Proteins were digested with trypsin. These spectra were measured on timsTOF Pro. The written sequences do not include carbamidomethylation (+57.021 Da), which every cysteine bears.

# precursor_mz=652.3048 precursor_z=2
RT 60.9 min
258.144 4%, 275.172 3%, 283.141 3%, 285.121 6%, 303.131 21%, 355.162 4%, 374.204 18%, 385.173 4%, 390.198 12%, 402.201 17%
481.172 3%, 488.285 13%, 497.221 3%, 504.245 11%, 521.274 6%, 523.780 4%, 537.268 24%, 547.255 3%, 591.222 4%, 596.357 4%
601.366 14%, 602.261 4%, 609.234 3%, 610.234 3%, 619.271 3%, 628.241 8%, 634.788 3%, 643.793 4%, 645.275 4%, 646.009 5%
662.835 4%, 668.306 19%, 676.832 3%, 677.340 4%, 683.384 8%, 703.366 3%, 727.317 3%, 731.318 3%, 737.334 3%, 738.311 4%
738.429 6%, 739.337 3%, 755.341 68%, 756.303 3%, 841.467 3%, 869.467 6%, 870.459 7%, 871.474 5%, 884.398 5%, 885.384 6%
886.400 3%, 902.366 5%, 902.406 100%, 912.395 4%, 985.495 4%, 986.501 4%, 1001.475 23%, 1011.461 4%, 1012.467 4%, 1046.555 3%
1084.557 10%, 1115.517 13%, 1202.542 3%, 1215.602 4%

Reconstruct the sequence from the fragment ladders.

The precursor is at m/z 652.3048, its charge is 2+, and its neutral mass is 1302.595 Da.

y series, C-terminal residue first, counted from water plus a proton (19.018):
y2 275.172: +256.154 = a gap that could be K + Q
y3 390.198: +115.026 = D
y4 537.268: +147.070 = F
y5 668.306: +131.038 = M
y6 755.341: +87.035 = S
y7 902.406: +147.065 = F
y8 1001.475: +99.069 = V
y9 1115.517: +114.042 = N
y10 1202.542: +87.025 = S
The last y ion falls 101.06 short of MH+, which corresponds to T

Beginning at a proton (1.007), read the b ions from the N-terminus:
b? 303.131: +302.124 = a gap, left open
b? 402.201: +99.070 = V

Partial sequence: TSNVFSMFD{256.154}.

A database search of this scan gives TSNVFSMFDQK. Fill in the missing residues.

256.154: QK, 256.154 by calculation
Peptide mass: 1302.591 Da (calculated).

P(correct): 99%
Peak assignments:
- 275.172: y2
- 390.198: y3
- 537.268: y4
- 668.306: y5
- 755.341: y6
- 902.406: y7
- 1001.475: y8
- 1115.517: y9
- 1202.542: y10
- 303.131: b3
- 402.201: b4
- 258.144: y2-NH3
- 737.334: y6-H2O
- 738.311: y6-NH3
- 884.398: y7-H2O
- 885.384: y7-NH3
- 285.121: b3-H2O
- 385.173: b4-NH3
- 619.271: b6-NH3
- 374.204: a4
- 643.793: p-NH3(2+)
- 481.172: int SMFD